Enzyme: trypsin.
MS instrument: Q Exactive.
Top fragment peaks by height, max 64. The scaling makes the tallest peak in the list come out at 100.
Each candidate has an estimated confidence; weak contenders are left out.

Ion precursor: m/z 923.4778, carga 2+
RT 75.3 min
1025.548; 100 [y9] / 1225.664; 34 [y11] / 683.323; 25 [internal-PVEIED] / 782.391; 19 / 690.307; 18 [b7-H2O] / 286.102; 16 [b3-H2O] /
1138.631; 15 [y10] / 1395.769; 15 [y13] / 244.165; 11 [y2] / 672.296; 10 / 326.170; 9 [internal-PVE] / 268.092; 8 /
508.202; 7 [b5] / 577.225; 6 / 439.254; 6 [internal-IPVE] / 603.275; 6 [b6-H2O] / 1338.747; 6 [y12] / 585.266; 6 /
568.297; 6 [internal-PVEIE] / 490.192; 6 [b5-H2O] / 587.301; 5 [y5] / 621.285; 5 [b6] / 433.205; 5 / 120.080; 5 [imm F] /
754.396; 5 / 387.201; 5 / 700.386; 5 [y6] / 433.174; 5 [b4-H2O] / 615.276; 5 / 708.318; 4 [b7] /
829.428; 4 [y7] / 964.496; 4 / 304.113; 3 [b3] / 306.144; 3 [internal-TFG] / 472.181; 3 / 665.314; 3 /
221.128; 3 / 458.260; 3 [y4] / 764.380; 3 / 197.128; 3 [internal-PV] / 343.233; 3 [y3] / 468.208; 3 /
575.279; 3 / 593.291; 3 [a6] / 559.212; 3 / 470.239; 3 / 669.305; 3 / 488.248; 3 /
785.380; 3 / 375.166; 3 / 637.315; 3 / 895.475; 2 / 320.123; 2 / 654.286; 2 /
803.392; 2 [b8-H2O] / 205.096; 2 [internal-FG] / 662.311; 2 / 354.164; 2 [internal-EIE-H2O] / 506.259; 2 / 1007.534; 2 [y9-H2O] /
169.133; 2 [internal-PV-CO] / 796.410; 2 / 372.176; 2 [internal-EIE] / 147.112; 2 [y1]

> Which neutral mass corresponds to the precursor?
Multiplying (m/z − 1.00728) by 2 gives a neutral mass of 1844.941 Da.

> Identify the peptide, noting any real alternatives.
#1 DSTFGLSIPVEIEDVPK	0.99

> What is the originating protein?
Phosphoenolpyruvate carboxykinase (ATP) (pckA, P0C1S4), residues 466 to 482; it is shared, with other genes numbering 2.

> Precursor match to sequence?
m/z (calc) = 923.4777; error = +0.2 ppm.

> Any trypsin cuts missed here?
Zero.

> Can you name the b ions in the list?
b3, b5, b6 and b7.